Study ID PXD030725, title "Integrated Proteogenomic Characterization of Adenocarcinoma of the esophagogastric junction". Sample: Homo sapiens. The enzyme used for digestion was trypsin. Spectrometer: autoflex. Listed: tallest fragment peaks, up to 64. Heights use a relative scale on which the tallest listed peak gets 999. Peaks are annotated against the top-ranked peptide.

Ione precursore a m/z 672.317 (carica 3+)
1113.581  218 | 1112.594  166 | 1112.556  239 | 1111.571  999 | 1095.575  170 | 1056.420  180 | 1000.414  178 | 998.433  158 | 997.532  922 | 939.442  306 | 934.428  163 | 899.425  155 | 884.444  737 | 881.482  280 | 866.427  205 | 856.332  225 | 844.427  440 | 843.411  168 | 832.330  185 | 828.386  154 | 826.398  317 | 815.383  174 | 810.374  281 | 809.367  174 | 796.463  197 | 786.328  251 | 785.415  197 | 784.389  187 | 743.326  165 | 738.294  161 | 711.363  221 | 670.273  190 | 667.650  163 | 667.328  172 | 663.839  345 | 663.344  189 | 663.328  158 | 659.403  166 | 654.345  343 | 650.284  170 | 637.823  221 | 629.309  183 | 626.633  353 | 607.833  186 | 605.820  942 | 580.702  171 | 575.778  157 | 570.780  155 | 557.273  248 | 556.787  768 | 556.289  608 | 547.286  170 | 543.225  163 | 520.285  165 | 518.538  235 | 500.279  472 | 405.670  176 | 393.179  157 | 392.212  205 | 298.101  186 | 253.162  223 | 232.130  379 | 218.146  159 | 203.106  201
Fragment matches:
y2	218.146
y6	659.403
y7	796.463
y11^2	637.823
y16^2	939.442
y16^3	626.633
b2	298.101
b5	670.273
b7	856.332
b9	1056.420
b13^2	786.328
y11-NH3^2	629.309
Candidate: HC[Carbamidomethyl]IMQAN[Deamidated]AEYHQSILAK, 75%